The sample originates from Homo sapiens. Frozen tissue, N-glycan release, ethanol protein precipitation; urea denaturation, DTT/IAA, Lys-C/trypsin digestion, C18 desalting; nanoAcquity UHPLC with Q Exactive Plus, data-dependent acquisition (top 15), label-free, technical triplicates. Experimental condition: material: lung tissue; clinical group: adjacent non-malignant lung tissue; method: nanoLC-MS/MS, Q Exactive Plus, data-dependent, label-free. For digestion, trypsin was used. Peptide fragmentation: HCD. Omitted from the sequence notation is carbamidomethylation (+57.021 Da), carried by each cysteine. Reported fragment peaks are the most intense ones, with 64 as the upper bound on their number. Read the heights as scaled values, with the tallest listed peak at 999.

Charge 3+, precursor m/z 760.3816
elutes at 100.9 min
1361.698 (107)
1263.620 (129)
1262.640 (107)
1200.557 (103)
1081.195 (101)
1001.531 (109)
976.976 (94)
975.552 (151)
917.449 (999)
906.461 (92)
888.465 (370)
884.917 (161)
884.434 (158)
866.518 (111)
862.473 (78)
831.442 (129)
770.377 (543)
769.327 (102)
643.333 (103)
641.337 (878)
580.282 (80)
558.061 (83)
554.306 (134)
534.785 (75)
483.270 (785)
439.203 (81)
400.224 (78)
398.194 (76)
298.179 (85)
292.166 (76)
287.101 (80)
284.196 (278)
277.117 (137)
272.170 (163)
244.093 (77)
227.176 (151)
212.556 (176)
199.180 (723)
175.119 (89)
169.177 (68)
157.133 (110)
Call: ALGSAIEYTIENVFESAPNPR selected as M+1 (0.85); ALGSAIEYTIEN[Deamidated]VFESAPNPR (0.05)
Source protein: Collagen alpha-3(VI) chain (COL6A3, P12111)
Protein positions: 2714-2734
Taxon: Homo sapiens
Observed mass: 2278.123 Da (M+1 peak)
Ions assigned (first sequence): a2 at 157.13, y1 at 175.12, EN internal at 244.09, y2 at 272.17, FE internal at 277.12, b5 at 400.22, y4 at 483.27, y5 at 554.31, y6 at 641.34, y7 at 770.38, b9 at 906.46, y8 at 917.45, b10-H2O at 1001.53, b12 at 1262.64, b13 at 1361.70